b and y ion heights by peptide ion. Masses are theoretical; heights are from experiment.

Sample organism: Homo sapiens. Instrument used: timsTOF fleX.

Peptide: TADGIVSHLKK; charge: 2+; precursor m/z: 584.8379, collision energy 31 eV
275.208 25 y2
288.119 61 b3
345.140 36 b4
388.292 15 y3
458.225 33 b5
525.351 53 y4
557.293 26 b6
612.383 43 y5
711.451 74 y6
781.384 40 b8
824.535 54 y7
881.557 100 y8
894.468 13 b9
996.584 43 y9
1022.563 55 b10
1067.621 5 y10

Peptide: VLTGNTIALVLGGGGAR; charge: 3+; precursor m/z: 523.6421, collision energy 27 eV
417.220 80 y5
474.242 70 y6
586.320 39 b6
587.326 44 y7
686.394 100 y8
699.404 21 b7
770.441 55 b8
870.516 37 y10
883.525 38 b9
983.600 54 y11

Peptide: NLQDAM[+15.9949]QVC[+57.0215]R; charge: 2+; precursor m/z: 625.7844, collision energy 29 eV
471.220 78 b4
562.277 100 y4
689.292 14 b6
709.312 77 y5
895.376 55 y7
1023.435 32 y8

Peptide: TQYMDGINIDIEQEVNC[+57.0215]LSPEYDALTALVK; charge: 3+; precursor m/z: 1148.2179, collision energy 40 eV
359.265 72 y3
430.302 73 y4
531.350 28 y5
610.332 97 y11 2+
809.350 9 b7
830.498 20 y8
923.393 39 b8
961.482 92 y17 2+
993.562 26 y9
1025.512 36 y18 2+
1036.477 53 b9
1090.033 100 y19 2+
1122.604 26 y10
1219.657 40 y11
1264.588 21 b11
1306.689 38 y12
1317.652 52 y23 2+
1393.630 50 b12
1402.705 59 y25 2+
1460.218 42 y26 2+

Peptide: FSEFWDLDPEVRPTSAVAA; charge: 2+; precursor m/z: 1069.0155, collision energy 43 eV
364.150 91 b3
418.230 62 y5
511.219 65 b4
616.330 55 y7
697.298 64 b5
772.431 100 y8
812.325 71 b6
871.500 34 y9
925.409 96 b7
1000.542 30 y10
1040.436 99 b8
1097.595 85 y11
1212.622 41 y12
1266.531 44 b10
1325.706 36 y13
1365.600 54 b11
1440.733 56 y14
1626.812 26 y15

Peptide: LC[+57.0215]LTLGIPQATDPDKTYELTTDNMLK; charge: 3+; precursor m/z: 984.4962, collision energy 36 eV
387.206 41 b3
601.338 8 b5
658.359 19 b6
771.443 44 b7
834.911 100 y14 2+
1064.529 28 y9
1091.023 45 y19 2+
1116.067 58 b20 2+
1283.666 75 b12
1339.683 69 y24 2+

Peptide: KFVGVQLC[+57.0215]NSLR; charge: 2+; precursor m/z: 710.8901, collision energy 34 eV
276.171 99 b2
531.329 100 b5
649.309 34 y5
659.388 28 b6
762.393 74 y6
772.472 25 b7
890.451 56 y7
989.520 26 y8
1046.541 37 y9
1046.545 48 b9
1145.609 91 y10

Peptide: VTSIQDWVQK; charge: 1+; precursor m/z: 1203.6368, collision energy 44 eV
374.240 73 y3
529.298 89 b5
560.319 53 y4
803.405 43 y6
830.404 100 b7
929.473 43 b8
1057.531 62 b9

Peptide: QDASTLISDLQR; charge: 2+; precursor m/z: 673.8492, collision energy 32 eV
303.178 37 y2
315.130 37 b3
416.262 49 y3
531.289 39 y4
616.294 7 b6
618.321 100 y5
729.378 36 b7
731.405 34 y6
844.489 57 y7
945.536 7 y8
1032.568 32 y9
1103.605 46 y10

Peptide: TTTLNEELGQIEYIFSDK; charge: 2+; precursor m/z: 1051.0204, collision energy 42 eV
304.150 45 b3
349.172 42 y3
417.234 46 b4
496.240 48 y4
531.277 43 b5
609.324 45 y5
660.320 46 b6
772.388 86 y6
789.362 41 b7
901.430 100 y7
902.447 93 b8
959.468 24 b9
1014.514 30 y8
1087.527 7 b10
1142.573 22 y9
1199.594 35 y10
1200.611 68 b11
1312.678 35 y11
1329.653 47 b12
1441.721 16 y12
1570.764 8 y13

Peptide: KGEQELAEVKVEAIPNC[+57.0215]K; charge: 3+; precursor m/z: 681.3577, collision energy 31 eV
315.166 78 b3
443.225 31 b4
518.239 29 y4
529.787 52 y9 2+
579.321 77 y10 2+
606.335 53 b11 2+
631.323 21 y5
643.842 100 y11 2+
702.360 36 y6
706.375 29 b13 2+
762.917 43 b14 2+
831.403 31 y7
885.431 48 b8
930.471 34 y8
948.480 57 b17 2+
984.500 43 b9

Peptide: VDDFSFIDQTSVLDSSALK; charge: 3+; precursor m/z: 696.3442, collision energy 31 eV
416.742 54 y8 2+
477.198 21 b4
620.325 37 y6
711.298 100 b6
733.409 48 y7
805.917 58 y15 2+
832.477 35 y8
919.509 40 y9
939.409 61 b8
1020.557 39 y10
1067.468 49 b9
1263.643 45 y12

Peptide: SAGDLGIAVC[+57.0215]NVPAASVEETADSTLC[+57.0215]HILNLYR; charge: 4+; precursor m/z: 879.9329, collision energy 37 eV
444.209 78 b5
501.230 60 b6
565.309 86 y4
614.314 100 b7
685.352 65 b8
784.420 43 b9
788.401 99 y13 2+
903.446 75 y15 2+
928.536 57 y7
944.451 78 b10
967.967 69 y16 2+
1017.502 12 y17 2+
1058.494 31 b11
1061.018 99 y18 2+
1096.536 86 y19 2+
1132.055 85 y20 2+
1157.562 91 b12
1180.581 58 y21 2+
1389.731 12 y11

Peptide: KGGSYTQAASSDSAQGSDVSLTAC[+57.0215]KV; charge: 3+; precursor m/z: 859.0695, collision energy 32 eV
406.212 43 y3
476.230 97 b10 2+
477.249 33 y4
493.241 45 b5
578.297 59 y5
594.288 55 b6
620.776 35 b13 2+
632.814 53 y12 2+
656.294 60 b14 2+
668.332 56 y13 2+
691.381 57 y6
720.323 82 b15 2+
722.347 29 b7
748.834 100 b16 2+
778.413 77 y7
792.350 38 b17 2+
793.384 53 b8
812.878 8 y16 2+
849.864 55 b18 2+
856.394 47 y17 2+
864.421 28 b9
877.481 42 y8
899.398 43 b19 2+
942.914 35 b20 2+
951.453 49 b10
991.460 36 y20 2+
992.508 18 y9
999.456 54 b21 2+
1038.485 36 b11
1041.984 38 y21 2+
1049.980 46 b22 2+
1079.540 30 y10
1136.562 23 y11
1153.512 29 b12
1165.514 34 b24 2+
1240.544 41 b13
1264.620 8 y12
1311.581 48 b14
1335.657 36 y13
1439.640 26 b15